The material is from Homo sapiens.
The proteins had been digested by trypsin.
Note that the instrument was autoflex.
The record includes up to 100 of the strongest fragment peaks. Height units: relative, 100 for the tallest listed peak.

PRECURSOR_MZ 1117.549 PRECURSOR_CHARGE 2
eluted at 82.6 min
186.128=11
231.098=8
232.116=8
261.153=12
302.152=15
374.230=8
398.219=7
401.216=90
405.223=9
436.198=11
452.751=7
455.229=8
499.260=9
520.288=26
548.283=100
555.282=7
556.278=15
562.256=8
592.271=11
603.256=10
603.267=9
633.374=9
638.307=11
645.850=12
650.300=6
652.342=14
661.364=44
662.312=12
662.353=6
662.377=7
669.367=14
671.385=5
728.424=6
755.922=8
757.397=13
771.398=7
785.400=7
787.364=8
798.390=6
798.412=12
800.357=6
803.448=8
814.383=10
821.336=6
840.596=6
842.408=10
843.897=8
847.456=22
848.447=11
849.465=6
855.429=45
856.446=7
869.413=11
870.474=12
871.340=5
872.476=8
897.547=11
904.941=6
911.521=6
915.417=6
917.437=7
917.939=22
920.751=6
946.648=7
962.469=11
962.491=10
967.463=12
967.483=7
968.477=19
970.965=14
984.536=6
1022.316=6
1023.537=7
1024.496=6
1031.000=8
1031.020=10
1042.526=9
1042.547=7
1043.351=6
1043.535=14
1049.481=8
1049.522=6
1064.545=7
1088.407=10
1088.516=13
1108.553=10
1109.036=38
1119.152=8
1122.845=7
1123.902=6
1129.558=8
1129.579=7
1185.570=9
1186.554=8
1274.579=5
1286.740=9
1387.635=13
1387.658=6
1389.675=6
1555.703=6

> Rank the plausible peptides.
(+26)-FGAVFLWDSGSSVGEITGHNK 0.90

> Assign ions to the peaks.
b5 (548.283), b4 (401.216), y8 (855.429), b6 (661.364), precursor-NH3 2+ (1109.036), a5 (520.288), b7 (847.456), y5 (556.278), b3 (302.152), y6-NH3 (652.342), y6 (669.367), b10-H2O (1088.516), y14 (1387.635), y2 (261.153), y7 (798.412), b8 (962.469), precursor-H2O 2+ (1108.553), a6 (633.374), y12 (1185.570), y16 2+ (843.897), y4 (455.229), y15 2+ (787.364), y20 2+ (1031.000), y17 2+ (917.437), y10-H2O (1023.537), y3 (398.219), y10-NH3 (1024.496), b9 (1049.522), y15-H2O (1555.703)

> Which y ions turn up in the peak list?
y2, y3, y4, y5, y6, y7, y8, y12, y14, y15, y16, y17 and y20.